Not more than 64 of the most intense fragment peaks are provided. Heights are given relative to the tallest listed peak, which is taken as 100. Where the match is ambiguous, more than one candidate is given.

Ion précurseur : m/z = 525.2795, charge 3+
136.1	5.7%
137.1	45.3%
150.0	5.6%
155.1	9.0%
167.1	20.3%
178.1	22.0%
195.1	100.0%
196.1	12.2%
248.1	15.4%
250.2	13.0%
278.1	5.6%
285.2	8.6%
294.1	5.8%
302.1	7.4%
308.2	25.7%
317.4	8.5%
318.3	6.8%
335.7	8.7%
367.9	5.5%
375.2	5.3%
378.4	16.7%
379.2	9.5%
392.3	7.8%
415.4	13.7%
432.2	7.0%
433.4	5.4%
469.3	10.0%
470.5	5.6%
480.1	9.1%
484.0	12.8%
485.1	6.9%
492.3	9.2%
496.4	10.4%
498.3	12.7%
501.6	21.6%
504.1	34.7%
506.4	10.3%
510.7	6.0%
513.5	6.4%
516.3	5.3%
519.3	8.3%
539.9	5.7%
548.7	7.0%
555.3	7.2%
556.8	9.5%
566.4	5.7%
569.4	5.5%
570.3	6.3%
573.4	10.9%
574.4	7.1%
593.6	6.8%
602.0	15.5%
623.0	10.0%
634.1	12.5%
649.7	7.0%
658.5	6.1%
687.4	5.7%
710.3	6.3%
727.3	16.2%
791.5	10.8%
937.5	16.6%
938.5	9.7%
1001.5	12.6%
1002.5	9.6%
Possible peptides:
- GHIK[Label:13C(6)15N(2)]EPLGTHGHM[Oxidation]K[Label:13C(6)15N(2)] [very high]
Error: +0.1 ppm
Bond coverage: 11 of 13
From protein: Pre-rRNA-processing protein TSR1 homolog (TSR1, Q2NL82)
Protein positions: 739-752
Organism: Homo sapiens
Observed mass: 1572.817 Da
Order not shown by the fragments: K4-E5, G11-H12
Assignments: 137.1 y1-18, 155.1 y1, 167.1 a2, 195.1 b2, 285.2 y2-17, 302.1 y2, 308.2 b3, 317.4 y5^2+, 335.7 b6^2+, 367.9 y6^2+, 392.3 b7^2+, 492.3 y9-18^2+, 496.4 y4, 501.6 y9^2+, 506.4 y13^3+, 519.3 precursor-18^3+, 539.9 b10^2+, 555.3 b5-18, 556.8 y10-18^2+, 573.4 b5, 634.1 y11^2+, 710.3 b13^2+, 791.5 y7, 1001.5 y9, 1002.5 y9 13C

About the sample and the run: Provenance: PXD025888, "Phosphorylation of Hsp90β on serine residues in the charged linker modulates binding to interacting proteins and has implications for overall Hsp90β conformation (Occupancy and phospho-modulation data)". In terms of species, the sample is from Homo sapiens. Spectrometer: Orbitrap Fusion. Fragment masses are of low resolution, good to about 0.5 m/z.